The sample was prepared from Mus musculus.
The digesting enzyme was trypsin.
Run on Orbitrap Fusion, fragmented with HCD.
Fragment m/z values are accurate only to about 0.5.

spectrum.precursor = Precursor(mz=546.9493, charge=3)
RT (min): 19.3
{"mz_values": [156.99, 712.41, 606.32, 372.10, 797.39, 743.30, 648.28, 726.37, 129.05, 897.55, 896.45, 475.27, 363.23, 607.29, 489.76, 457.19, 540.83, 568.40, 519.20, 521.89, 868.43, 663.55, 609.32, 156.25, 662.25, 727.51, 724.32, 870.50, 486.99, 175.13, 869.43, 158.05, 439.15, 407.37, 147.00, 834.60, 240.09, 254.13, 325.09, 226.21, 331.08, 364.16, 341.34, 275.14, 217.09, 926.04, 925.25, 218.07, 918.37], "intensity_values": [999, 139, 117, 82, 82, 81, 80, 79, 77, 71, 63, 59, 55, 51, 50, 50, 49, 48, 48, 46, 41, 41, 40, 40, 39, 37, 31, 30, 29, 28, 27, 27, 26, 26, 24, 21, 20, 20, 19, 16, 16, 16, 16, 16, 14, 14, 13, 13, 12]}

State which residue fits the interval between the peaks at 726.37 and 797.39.
With a residue mass of 71.04, alanine (A) matches the gap of 71.02.

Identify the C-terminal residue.
The residue is arginine (R).

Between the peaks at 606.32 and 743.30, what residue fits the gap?
It works out to 136.98, which fits histidine (H) (residue mass 137.06).

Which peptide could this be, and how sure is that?
  RPPPYDAVHSGSLSR	0.99

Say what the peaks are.
175.13,y1+
519.20,y5+
606.32,y6+
743.30,y7+
372.10,y7++
254.13,b2+
726.37,b6+
797.39,b7+
896.45,b8+
156.99,y1-H2O+
129.05,a1+
607.29,y6+ iso1
727.51,b6+ iso1

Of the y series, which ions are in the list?
y1, y5, y6 and y7.

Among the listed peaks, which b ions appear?
b2, b6, b7 and b8.

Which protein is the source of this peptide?
Neuronal tyrosine-phosphorylated phosphoinositide-3-kinase adapter 2 (Nyap2, Q8BM65), residues 482 to 496.

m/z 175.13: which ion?
Identity of m/z 175.13: y1+ - the last residue (R), charge 1+.